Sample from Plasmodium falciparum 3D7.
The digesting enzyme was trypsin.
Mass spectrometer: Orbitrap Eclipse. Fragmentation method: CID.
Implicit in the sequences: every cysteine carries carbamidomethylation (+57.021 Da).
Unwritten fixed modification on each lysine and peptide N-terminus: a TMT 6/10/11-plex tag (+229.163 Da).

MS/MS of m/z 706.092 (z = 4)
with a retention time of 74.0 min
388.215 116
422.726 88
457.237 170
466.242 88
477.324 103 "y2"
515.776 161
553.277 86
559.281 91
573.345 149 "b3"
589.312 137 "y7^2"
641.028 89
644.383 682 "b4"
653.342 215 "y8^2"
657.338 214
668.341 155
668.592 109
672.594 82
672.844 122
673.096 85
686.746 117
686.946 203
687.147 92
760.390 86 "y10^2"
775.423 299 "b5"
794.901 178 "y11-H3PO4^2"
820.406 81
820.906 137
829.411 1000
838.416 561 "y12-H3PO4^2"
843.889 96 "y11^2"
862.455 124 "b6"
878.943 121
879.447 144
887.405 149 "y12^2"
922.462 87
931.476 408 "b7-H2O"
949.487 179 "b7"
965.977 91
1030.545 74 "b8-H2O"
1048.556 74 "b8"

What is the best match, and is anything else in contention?
  ETIAMSSVSS[Phospho]DVQYERDHTK: 0.98

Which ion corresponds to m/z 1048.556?
Assignment for m/z 1048.556: b8, i.e. the first 8 residues (ETIAMSSV), charge 1+.